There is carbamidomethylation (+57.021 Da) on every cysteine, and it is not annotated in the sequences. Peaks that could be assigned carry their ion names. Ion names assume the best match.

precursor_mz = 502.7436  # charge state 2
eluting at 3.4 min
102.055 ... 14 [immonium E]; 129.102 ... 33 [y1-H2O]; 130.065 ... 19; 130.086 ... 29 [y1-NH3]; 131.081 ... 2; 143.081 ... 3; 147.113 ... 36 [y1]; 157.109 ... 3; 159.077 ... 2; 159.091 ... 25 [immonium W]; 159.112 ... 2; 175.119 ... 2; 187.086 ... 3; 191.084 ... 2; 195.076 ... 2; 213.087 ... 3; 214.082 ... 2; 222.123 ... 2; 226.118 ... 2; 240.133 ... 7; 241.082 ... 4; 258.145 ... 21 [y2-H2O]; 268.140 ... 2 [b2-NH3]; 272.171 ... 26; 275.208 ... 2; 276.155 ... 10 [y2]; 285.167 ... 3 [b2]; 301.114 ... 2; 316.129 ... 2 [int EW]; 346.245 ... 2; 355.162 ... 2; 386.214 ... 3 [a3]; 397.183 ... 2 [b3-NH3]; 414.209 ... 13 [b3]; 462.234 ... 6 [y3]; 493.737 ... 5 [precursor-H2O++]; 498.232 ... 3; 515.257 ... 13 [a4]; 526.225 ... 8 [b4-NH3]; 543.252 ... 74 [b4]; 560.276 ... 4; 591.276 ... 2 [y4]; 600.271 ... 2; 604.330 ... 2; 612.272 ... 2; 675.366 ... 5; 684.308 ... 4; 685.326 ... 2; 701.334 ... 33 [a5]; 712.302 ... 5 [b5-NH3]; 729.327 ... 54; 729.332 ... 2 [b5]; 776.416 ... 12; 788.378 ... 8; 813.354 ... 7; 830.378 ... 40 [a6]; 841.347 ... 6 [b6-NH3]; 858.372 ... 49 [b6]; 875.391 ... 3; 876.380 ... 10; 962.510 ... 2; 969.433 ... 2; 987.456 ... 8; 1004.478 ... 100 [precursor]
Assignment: RQEEWEK
Posterior probability: 0.99
PTMs: none
Calculated mass: 1003.4723 Da
Precursor mass error: +0.3 ppm
Bonds covered: 5 of 6
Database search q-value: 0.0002
Neutral mass: 1003.473 Da

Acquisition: enzyme=trypsin. What were the spectra measured on? Orbitrap Fusion Lumos.